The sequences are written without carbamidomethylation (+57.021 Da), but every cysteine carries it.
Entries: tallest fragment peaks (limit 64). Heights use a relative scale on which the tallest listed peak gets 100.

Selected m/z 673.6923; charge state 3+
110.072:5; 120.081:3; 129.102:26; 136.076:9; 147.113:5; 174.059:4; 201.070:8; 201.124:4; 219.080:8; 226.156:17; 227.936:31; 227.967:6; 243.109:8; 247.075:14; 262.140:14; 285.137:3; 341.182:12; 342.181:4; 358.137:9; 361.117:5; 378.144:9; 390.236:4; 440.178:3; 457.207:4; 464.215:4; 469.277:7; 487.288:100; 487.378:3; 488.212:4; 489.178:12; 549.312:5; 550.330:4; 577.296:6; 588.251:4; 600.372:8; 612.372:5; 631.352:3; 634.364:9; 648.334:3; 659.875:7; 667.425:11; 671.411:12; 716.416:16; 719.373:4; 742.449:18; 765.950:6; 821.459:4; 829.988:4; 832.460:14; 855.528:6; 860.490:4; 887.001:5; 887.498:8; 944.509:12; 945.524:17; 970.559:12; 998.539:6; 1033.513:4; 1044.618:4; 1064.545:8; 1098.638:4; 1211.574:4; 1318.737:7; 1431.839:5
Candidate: MDNQVLGYKDLAAIPKDK 0.99
Modified residues: none | Calculated monoisotopic mass: 2018.0507 Da | Precursor mass error: +2.2 ppm | Bonds covered: 15 of 17 | Precursor neutral mass: 2018.055 Da
Labelled peaks:
129.102  y_1-H2O
136.076  imm(Y)
147.113  y_1
219.080  a_2
226.156  internal-PK
243.109  internal-NQ
247.075  b_2
262.140  y_2
341.182  internal-PKD
342.181  internal-NQV
358.137  internal-DNQ
361.117  b_3
390.236  y_3
457.207  internal-DNQV
464.215  internal-GYKD
469.277  y_4-H2O
487.288  y_4
489.178  b_4
588.251  b_5
600.372  y_5
659.875  y_12++
671.411  y_6
716.416  y_13++
742.449  y_7
765.950  y_14++
821.459  y_15-NH3++
829.988  y_15++
855.528  y_8
887.001  y_16++
887.498  y_16++ M+1
944.509  y_17++
970.559  y_9
1318.737  y_12
1431.839  y_13

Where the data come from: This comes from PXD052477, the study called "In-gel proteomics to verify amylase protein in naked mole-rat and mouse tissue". The study covers Mus musculus and Heterocephalus glaber. Tissue homogenized in RIPA, SDS-PAGE, gel bands (22-65 kDa) excised, reduced, alkylated, trypsin digested, StageTip cleanup; nanoLC C18 on Orbitrap Exploris 480 with FAIMS (-40/-60 V), DDA top 12. Conditions of this sample: extract: in-gel tryptic digest. The sample was digested using trypsin. Instrument: Orbitrap Exploris 480 (fragmentation by HCD).